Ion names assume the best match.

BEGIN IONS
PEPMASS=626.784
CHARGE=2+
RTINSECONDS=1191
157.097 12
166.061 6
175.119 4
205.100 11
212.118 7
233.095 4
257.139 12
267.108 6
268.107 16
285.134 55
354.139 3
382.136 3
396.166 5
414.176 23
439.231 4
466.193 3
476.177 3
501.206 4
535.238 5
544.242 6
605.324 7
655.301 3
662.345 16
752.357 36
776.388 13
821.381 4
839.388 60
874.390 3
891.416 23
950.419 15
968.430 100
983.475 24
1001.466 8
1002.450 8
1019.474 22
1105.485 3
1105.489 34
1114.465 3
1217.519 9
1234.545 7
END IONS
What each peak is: 175.119 (y1), 439.231 (y3), 655.301 (y5), 752.357 (y6), 839.388 (y7), 968.430 (y8), 1105.489 (y9), 285.134 (b2), 414.176 (b3), 501.206 (b4), 821.381 (y7-H2O), 950.419 (y8-H2O), 544.242 (y9-H2O²⁺), 396.166 (b3-H2O), 257.139 (a2), 267.108 (HE internal), 354.139 (HES internal)
Hits:
1. FHESPSEYTR, probability 99%
PTMs: none
Chemical formula: C55H77N15O19
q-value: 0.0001
Species: Staphylococcus aureus
Neutral mass: 1251.553 Da
Residues whose order the peaks leave open: S6-E7, Y8-T9

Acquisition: Source species: Staphylococcus aureus. Insoluble protein fraction digested with trypsin by microwave-assisted digestion (60°C, 30 min), dried, dissolved in 0.1% formic acid; nanoAcquity UPLC coupled to Q Exactive, HCD fragmentation. Sample conditions: extract: insoluble protein fraction, trypsin digest. The peptides come from proteins digested with trypsin. Instrument of acquisition: Q Exactive.